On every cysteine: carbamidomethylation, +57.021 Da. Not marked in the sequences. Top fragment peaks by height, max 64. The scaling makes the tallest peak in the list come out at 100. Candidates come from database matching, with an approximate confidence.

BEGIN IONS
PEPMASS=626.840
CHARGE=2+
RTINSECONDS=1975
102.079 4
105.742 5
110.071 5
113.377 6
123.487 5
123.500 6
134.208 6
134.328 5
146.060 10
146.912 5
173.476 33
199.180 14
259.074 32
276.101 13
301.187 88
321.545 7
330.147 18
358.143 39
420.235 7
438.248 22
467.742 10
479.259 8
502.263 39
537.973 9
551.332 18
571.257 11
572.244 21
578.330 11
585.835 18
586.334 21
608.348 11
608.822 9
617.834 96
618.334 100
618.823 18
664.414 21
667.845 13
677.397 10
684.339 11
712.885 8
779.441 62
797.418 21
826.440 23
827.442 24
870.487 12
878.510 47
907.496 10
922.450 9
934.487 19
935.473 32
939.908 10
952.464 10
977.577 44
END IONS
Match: QM(ox)VVDILHPGK (0.99)
PTMs: oxidation on M2
Formula: C55H93N15O16S
Monoisotopic mass: 1251.6645 Da
Matched intensity: 65%
Bond coverage: 7 of 10
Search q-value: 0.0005
Source protein: 40S ribosomal protein S24 (rps24b, B6JVQ3)
Location: 22-32
Measured neutral mass: 1251.665 Da
Residues the ladder does not order: Q1-M2, P9-K11
Peak labels:
110.071  immonium H
259.074  b2-NH3
276.101  b2
301.187  y3
358.143  b3-NH3
420.235  y4-H2O
438.248  y4
467.742  b8-H2O++
479.259  int. DILH
551.332  y5
571.257  b5-H2O
572.244  b5-NH3
617.834  precursor-H2O++
618.334  precursor-H2O++ isotope
664.414  y6
684.339  b6-H2O
779.441  y7
797.418  b7-H2O
878.510  y8
934.487  b8-H2O
935.473  b8-NH3
977.577  y9

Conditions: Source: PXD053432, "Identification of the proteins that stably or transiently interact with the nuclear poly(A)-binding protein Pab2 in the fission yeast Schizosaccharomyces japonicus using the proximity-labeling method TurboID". Sample source (organism): Schizosaccharomyces japonicus. The study asks which proteins stably or transiently associate with the nuclear poly(A)-binding protein Pab2 in fission yeast Schizosaccharomyces japonicus, as part of work on Pab2's role in centromeric heterochromatin. Biotinylated proteins from a strain expressing Pab2-TurboID were compared with those from the untagged parental strain. Recorded for this sample: material: vegetative cells; genotype: parental strain (untagged); treatment: no bait (parental control); extract: streptavidin enrichment of biotinylated proteins. Protease used: trypsin. Instrument: Orbitrap Fusion (fragmentation by HCD).